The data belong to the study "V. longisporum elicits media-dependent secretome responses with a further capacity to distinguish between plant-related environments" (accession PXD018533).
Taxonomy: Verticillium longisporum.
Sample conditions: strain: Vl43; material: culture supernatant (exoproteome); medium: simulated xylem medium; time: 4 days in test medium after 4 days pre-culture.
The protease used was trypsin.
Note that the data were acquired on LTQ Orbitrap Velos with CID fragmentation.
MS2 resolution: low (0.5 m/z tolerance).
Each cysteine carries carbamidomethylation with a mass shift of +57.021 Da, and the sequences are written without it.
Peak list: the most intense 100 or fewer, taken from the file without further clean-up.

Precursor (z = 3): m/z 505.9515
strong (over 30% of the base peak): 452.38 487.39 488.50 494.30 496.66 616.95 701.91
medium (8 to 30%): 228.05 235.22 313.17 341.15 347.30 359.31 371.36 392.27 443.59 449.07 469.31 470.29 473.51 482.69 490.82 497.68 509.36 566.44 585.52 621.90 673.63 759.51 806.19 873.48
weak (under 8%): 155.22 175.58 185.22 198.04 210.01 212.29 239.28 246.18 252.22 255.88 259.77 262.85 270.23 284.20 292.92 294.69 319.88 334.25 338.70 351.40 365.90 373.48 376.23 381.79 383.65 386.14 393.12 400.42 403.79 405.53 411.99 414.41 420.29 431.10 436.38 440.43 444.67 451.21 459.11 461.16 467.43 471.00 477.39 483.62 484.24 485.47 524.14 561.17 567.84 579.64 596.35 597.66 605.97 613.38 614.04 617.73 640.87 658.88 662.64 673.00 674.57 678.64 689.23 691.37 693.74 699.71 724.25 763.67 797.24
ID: LGITNNPPANHIVR - 99%
Share of listed intensity explained: 31%
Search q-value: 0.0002
Residues whose order the peaks leave open: P7-N10, H11-I12, V13-R14
Peak assignments:
- 452.38: y8^2+
- 509.36: y9^2+
- 566.44: y10^2+
- 616.95: y11^2+
- 673.63: y12^2+
- 701.91: y13^2+
- 284.20: b3
- 613.38: b6
- 496.66: b10^2+
- 621.90: b12^2+